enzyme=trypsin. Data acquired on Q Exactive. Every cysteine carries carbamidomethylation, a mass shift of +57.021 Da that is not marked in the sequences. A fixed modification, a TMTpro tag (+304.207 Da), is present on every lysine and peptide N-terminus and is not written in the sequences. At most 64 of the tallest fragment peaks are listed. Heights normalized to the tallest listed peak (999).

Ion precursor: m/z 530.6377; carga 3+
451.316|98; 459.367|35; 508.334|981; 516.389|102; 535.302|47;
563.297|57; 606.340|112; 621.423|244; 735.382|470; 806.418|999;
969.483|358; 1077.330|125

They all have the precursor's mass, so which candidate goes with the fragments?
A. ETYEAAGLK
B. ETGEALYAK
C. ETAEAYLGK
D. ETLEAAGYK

Chosen: C (ETAEAYLGK). Matches (b and y ions) = 4 for A, 2 for B, 8 for C and 2 for D.

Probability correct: 99%
Peak identities: 451.316 y1 | 508.334 y2 | 621.423 y3 | 535.302 b2 | 606.340 b3 | 735.382 b4 | 806.418 b5 | 969.483 b6